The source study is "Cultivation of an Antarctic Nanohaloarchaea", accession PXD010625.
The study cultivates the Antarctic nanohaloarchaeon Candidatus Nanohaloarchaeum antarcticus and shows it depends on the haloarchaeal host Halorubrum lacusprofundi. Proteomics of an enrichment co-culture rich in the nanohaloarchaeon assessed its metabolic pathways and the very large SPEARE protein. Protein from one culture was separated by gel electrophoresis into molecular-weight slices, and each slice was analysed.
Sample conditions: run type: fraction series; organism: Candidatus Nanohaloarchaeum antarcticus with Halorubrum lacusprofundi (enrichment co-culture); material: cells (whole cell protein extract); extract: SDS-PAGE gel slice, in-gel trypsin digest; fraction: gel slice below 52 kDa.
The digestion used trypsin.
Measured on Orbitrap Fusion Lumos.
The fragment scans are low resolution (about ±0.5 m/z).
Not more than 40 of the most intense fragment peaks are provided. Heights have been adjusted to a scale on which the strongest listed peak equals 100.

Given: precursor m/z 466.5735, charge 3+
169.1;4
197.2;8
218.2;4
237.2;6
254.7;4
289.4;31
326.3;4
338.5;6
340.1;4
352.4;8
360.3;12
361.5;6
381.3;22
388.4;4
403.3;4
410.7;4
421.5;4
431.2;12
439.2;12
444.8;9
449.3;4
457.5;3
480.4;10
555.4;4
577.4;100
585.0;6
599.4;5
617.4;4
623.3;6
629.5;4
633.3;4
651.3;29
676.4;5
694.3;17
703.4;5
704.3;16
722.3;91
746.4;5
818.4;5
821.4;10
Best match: VHDSPDAVPVYAK
Match confidence: 99%
Modifications: none; Elemental formula: C63H96N16O20; Monoisotopic mass: 1396.6987 Da; Error: -0.0 ppm; Bonds covered: 8 of 12; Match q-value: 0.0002; Observed mass: 1396.699 Da; Stretches of unproven order: V1-H2, D3-S4, P5-D6, A12-K13
Fragment matches: {"218.2": "y2", "237.2": "b2", "289.4": "y5++", "326.3": "b6++", "381.3": "y3", "439.2": "b4", "480.4": "y4", "577.4": "y5", "617.4": "b12-H2O++", "651.3": "b6", "676.4": "y6", "694.3": "a7", "704.3": "b7-H2O", "722.3": "b7", "821.4": "b8"}